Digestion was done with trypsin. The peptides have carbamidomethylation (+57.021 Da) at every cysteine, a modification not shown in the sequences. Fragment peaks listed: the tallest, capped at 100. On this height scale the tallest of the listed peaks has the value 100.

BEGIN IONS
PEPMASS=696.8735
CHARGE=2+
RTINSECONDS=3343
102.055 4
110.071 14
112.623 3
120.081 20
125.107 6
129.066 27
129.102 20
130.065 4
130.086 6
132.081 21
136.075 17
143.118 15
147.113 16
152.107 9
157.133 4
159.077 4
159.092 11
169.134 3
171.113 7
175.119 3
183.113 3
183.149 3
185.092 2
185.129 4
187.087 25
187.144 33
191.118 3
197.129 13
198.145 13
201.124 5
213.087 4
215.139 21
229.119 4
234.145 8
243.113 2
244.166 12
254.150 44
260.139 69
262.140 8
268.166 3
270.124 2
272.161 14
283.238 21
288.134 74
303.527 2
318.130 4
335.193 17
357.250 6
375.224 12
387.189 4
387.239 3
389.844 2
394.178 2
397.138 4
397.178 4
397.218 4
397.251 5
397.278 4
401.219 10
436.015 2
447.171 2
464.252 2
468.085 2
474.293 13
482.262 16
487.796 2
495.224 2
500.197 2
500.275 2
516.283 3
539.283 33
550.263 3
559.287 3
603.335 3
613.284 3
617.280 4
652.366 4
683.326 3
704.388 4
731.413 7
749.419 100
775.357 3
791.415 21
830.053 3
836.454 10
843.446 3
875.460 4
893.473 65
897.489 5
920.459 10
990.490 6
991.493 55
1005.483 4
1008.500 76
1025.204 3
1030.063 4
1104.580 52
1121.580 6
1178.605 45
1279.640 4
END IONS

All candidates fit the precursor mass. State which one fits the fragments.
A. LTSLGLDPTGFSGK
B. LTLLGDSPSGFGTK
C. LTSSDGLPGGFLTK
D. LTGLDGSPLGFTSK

Candidate D: LTGLDGSPLGFTSK. b and y ions matched: 4 for A, 4 for B, 4 for C and 15 for D.

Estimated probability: 99%
Peak annotations:
147.113,y1
234.145,y2
335.193,y3
482.262,y4
539.283,y5
652.366,y6
749.419,y7
836.454,y8
893.473,y9
1008.500,y10
1121.580,y11
1178.605,y12
215.139,b2
272.161,b3
500.275,b5
129.102,y1-H2O
130.086,y1-NH3
464.252,y4-H2O
731.413,y7-H2O
875.460,y9-H2O
990.490,y10-H2O
197.129,b2-H2O
254.150,b3-H2O
187.144,a2
244.166,a3
143.118,GL-CO internal
159.077,TG internal
171.113,GL internal
185.092,SP internal
201.124,LD-CO internal
229.119,LD internal
268.166,PLG internal
387.189,TGLD internal
516.283,PLGFT internal
120.081,F immonium
Another precursor seems to contribute: TWLAESTEVLDK, charge 2, m/z 696.36; its peaks: y2 262.140, b2 288.134, y3 375.224, b3 401.219, y4 474.293, y5 603.335, y7 791.415, y8 920.459, y9 991.493, y10 1104.580